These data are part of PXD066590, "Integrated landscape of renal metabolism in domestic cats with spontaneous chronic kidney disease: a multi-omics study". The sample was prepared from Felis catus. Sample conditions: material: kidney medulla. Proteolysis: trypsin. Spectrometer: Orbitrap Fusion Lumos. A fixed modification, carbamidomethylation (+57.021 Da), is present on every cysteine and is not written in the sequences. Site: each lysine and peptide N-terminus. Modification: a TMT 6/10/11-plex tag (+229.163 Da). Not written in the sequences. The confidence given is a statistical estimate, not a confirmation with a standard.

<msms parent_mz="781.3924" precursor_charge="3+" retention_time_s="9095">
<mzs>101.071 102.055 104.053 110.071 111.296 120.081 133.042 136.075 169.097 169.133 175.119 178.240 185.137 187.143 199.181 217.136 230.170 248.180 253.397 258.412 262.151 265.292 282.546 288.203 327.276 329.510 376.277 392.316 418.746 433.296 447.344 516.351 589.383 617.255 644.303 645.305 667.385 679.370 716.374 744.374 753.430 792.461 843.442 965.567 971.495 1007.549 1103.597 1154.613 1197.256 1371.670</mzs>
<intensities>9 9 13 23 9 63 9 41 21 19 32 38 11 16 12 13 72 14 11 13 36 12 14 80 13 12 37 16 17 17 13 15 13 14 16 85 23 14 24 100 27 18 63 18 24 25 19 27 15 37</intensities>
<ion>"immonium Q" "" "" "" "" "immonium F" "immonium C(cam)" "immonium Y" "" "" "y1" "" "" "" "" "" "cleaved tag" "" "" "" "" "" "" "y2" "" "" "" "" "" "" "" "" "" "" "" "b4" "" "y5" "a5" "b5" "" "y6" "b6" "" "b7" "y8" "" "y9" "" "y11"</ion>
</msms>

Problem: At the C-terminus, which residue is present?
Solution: Arginine (R).

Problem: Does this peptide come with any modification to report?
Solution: No modification to report.

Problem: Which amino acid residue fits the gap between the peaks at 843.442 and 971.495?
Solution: A gap of 128.053 fits glutamine (Q), residue mass 128.059.

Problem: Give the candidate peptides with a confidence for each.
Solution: ADDNVVQGCFSQLLYDIR (high)

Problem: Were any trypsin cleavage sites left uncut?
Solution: No.

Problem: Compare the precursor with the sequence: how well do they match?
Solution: Expected m/z 781.3931; deviation -0.9 ppm.

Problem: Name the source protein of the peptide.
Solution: Tetraspanin (TSPAN1, A0ABI8A6H9), residues 192 to 209.

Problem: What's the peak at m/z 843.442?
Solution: The signal at m/z 843.442 is annotated b6: the first 6 residues (ADDNVV), charge 1+.